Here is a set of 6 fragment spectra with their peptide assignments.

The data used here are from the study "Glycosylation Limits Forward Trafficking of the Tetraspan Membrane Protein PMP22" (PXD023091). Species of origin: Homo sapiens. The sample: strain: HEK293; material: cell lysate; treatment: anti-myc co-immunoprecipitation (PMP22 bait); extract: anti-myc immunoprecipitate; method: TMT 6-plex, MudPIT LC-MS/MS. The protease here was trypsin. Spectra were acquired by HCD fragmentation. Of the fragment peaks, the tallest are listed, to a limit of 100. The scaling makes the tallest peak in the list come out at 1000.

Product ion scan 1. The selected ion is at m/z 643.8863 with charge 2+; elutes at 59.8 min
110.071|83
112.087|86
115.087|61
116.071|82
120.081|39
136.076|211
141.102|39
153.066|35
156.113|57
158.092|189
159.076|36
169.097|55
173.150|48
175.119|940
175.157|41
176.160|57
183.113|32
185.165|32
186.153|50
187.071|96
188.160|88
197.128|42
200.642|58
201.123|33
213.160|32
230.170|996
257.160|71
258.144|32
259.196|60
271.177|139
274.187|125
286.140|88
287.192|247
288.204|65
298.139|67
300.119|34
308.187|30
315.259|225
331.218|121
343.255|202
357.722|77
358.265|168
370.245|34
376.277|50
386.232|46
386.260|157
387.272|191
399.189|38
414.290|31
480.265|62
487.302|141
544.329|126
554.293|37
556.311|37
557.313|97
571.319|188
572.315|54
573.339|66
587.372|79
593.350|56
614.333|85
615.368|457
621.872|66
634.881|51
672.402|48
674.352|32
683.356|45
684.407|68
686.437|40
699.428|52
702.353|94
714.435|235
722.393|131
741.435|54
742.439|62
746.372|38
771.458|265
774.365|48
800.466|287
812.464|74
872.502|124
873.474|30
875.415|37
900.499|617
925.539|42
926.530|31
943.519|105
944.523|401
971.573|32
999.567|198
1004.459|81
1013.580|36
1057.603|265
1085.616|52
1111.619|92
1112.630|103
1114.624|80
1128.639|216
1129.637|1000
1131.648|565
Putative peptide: (tmt)-GVTGAVGEVLR
Assignment confidence: 0.99
Other candidates: nothing close
Explained peaks:
m/z 175.12: y1
m/z 288.20: y2
m/z 387.27: y3
m/z 573.34: y5
m/z 672.40: y6
m/z 800.47: y8
m/z 287.19: b1
m/z 386.26: b2
m/z 544.33: b4
m/z 615.37: b5
m/z 714.44: b6
m/z 771.46: b7
m/z 900.50: b8
m/z 999.57: b9
m/z 158.09: y1-NH3
m/z 271.18: y2-NH3
m/z 370.25: y3-NH3
m/z 556.31: y5-NH3
m/z 259.20: a1
m/z 358.27: a2
m/z 587.37: a5
m/z 686.44: a6
m/z 872.50: a8
m/z 971.57: a9
m/z 634.88: prec-H2O²⁺
m/z 258.14: int(VTG)
m/z 286.14: int(VGE)
m/z 112.09: imm(R-NH3)
m/z 230.17: tag ion

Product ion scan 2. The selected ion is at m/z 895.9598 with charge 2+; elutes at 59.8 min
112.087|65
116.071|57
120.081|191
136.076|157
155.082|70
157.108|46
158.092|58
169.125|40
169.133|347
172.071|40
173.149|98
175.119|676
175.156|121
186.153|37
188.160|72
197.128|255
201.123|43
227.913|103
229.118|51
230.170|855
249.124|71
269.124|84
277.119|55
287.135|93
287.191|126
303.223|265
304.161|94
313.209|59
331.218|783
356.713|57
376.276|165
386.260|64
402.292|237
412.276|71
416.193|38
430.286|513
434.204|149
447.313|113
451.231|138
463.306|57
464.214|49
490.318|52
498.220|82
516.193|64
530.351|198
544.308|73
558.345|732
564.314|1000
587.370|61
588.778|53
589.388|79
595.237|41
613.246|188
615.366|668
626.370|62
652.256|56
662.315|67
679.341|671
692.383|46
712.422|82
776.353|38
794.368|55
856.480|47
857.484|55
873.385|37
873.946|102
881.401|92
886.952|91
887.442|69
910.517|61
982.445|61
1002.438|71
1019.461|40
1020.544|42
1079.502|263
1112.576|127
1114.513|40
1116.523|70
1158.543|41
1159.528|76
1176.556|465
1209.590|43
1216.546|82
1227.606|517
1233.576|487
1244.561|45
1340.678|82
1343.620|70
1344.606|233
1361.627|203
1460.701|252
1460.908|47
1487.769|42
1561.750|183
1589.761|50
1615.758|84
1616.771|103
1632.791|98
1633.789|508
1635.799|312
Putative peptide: (tmt)-TVQGPPTSDDIFER
Assignment confidence: 0.99
Other candidates: nothing close
Explained peaks:
m/z 175.12: y1
m/z 304.16: y2
m/z 451.23: y3
m/z 564.31: y4
m/z 679.34: y5
m/z 794.37: y6
m/z 881.40: y7
m/z 982.45: y8
m/z 1079.50: y9
m/z 1176.56: y10
m/z 588.78: y10²⁺
m/z 1233.58: y11
m/z 1361.63: y12
m/z 1460.70: y13
m/z 331.22: b1
m/z 430.29: b2
m/z 558.35: b3
m/z 615.37: b4
m/z 712.42: b5
m/z 910.52: b7
m/z 1112.58: b9
m/z 1227.61: b10
m/z 1340.68: b11
m/z 1487.77: b12
m/z 157.11: y1-H2O
m/z 158.09: y1-NH3
m/z 287.14: y2-NH3
m/z 434.20: y3-NH3
m/z 662.32: y5-NH3
m/z 776.35: y6-H2O
m/z 1158.54: y10-H2O
m/z 1159.53: y10-NH3
m/z 1216.55: y11-NH3
m/z 1343.62: y12-H2O
m/z 1344.61: y12-NH3
m/z 412.28: b2-H2O
m/z 1209.59: b10-H2O
m/z 303.22: a1
m/z 402.29: a2
m/z 530.35: a3
m/z 587.37: a4
m/z 886.95: prec-H2O²⁺
m/z 887.44: prec-NH3²⁺
m/z 155.08: int(GP)
m/z 201.12: int(DI-CO)
m/z 229.12: int(DI)
m/z 249.12: int(FE-CO)
m/z 277.12: int(FE)
m/z 498.22: int(PPTSD)
m/z 516.19: int(PTSDD)
m/z 613.25: int(PPTSDD)
m/z 112.09: imm(R-NH3)
m/z 120.08: imm(F)
m/z 230.17: tag ion

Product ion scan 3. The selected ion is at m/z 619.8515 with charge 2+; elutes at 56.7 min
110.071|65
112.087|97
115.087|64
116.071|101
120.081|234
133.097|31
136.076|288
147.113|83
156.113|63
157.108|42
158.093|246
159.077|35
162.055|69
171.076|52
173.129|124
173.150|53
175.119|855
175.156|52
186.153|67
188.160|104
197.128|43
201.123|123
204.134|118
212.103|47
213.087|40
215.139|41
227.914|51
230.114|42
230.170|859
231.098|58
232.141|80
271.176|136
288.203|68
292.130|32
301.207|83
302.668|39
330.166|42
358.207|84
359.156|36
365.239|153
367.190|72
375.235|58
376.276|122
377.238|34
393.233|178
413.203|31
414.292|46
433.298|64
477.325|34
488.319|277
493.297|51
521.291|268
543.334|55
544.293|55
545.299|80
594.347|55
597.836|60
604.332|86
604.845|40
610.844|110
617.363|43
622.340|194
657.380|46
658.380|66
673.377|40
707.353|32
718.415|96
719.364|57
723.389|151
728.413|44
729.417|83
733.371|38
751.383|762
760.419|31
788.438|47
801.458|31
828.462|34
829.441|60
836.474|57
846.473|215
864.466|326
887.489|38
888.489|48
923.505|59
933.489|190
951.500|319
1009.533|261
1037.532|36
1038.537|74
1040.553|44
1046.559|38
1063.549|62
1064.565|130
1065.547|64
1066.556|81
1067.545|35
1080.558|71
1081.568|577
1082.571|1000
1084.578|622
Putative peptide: (tmt)-YQTELSLR
Assignment confidence: 0.99
Other candidates: nothing close
Explained peaks:
m/z 175.12: y1
m/z 288.20: y2
m/z 375.24: y3
m/z 488.32: y4
m/z 617.36: y5
m/z 718.42: y6
m/z 846.47: y7
m/z 393.23: b1
m/z 521.29: b2
m/z 622.34: b3
m/z 751.38: b4
m/z 864.47: b5
m/z 951.50: b6
m/z 157.11: y1-H2O
m/z 158.09: y1-NH3
m/z 271.18: y2-NH3
m/z 358.21: y3-NH3
m/z 828.46: y7-H2O
m/z 829.44: y7-NH3
m/z 604.33: b3-H2O
m/z 733.37: b4-H2O
m/z 933.49: b6-H2O
m/z 365.24: a1
m/z 493.30: a2
m/z 594.35: a3
m/z 723.39: a4
m/z 836.47: a5
m/z 923.51: a6
m/z 610.84: prec-H2O²⁺
m/z 173.13: int(LS-CO)
m/z 201.12: int(LS)
m/z 212.10: int(QT-H2O)
m/z 213.09: int(TE-H2O)
m/z 230.11: int(QT)
m/z 231.10: int(TE)
m/z 330.17: int(ELS)
m/z 359.16: int(QTE)
m/z 112.09: imm(R-NH3)
m/z 136.08: imm(Y)
m/z 230.17: tag ion

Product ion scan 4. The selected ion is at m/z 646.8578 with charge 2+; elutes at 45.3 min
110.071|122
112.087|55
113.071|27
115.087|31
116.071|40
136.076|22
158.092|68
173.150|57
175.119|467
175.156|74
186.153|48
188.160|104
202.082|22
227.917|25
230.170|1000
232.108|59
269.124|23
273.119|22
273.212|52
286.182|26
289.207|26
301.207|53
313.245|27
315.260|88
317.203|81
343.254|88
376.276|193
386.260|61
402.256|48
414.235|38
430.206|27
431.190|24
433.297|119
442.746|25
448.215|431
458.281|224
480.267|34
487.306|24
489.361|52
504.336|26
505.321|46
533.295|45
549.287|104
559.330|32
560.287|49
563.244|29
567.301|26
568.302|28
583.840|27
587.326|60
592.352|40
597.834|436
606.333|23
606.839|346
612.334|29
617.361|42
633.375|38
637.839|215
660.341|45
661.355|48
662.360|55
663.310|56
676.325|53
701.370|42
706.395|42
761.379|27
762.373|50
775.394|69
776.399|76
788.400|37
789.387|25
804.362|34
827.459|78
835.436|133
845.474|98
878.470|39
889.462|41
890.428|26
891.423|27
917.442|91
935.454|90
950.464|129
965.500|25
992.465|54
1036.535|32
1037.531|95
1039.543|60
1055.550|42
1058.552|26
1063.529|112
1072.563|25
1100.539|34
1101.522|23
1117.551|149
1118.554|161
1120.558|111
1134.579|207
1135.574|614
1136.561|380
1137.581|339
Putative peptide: (tmt)-LDENSEK(tmt)
Assignment confidence: 0.90
Other candidates: nothing close
Explained peaks:
m/z 376.28: y1
m/z 505.32: y2
m/z 592.35: y3
m/z 706.40: y4
m/z 835.44: y5
m/z 950.46: y6
m/z 343.25: b1
m/z 458.28: b2
m/z 587.33: b3
m/z 701.37: b4
m/z 788.40: b5
m/z 917.44: b6
m/z 487.31: y2-H2O
m/z 315.26: a1
m/z 559.33: a3
m/z 230.17: tag ion

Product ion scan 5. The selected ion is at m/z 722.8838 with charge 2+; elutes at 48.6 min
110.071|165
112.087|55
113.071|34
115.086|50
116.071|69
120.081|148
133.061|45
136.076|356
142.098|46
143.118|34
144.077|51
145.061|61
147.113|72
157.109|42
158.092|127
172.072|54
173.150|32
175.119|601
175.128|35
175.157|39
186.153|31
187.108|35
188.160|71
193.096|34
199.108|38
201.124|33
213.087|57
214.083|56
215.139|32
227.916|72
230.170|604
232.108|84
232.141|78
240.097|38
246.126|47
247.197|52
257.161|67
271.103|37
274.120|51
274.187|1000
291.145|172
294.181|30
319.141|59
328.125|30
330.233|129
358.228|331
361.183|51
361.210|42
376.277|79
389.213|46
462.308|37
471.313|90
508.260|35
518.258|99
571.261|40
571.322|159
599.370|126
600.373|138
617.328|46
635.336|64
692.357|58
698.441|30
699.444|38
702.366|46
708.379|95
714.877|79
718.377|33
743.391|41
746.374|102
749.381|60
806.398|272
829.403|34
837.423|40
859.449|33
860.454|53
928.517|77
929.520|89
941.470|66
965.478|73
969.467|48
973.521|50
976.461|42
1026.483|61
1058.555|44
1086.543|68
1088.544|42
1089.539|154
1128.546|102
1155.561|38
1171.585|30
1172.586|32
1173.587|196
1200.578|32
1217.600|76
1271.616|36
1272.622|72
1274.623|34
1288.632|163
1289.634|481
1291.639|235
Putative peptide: (tmt)-QIQVNDEDVR
Assignment confidence: 0.99
Other candidates: nothing close
Explained peaks:
m/z 175.12: y1
m/z 274.19: y2
m/z 389.21: y3
m/z 518.26: y4
m/z 358.23: b1
m/z 471.31: b2
m/z 599.37: b3
m/z 698.44: b4
m/z 1171.59: b8
m/z 157.11: y1-H2O
m/z 158.09: y1-NH3
m/z 257.16: y2-NH3
m/z 330.23: a1
m/z 112.09: imm(R-NH3)
m/z 230.17: tag ion
m/z 1172.59: b8 13C

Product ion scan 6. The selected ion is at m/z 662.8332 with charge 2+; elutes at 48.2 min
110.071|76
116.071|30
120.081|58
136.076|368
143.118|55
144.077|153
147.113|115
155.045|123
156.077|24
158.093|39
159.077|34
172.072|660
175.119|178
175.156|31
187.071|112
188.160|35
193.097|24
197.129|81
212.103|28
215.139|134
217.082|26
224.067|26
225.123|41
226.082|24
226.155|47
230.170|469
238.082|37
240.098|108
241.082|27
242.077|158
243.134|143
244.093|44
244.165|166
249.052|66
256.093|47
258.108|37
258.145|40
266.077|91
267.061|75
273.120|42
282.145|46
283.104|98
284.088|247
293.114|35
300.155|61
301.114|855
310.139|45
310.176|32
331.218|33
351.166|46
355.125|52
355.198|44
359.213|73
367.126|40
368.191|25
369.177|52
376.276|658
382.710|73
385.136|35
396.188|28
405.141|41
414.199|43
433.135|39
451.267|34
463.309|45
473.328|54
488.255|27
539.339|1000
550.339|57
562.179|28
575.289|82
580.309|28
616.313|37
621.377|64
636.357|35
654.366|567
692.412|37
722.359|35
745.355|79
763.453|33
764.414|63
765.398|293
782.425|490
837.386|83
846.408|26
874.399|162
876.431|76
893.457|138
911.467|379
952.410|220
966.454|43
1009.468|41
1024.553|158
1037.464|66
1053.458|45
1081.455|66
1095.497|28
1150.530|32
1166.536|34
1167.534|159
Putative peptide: (tmt)-EEQEEYIR
Assignment confidence: 0.90
Other candidates: nothing close
Explained peaks:
m/z 175.12: y1
m/z 451.27: y3
m/z 580.31: y4
m/z 966.45: y7
m/z 359.21: b1
m/z 488.26: b2
m/z 616.31: b3
m/z 745.36: b4
m/z 874.40: b5
m/z 1037.46: b6
m/z 158.09: y1-NH3
m/z 282.15: y4-NH3²⁺
m/z 331.22: a1
m/z 846.41: a5
m/z 1009.47: a6
m/z 136.08: imm(Y)
m/z 230.17: tag ion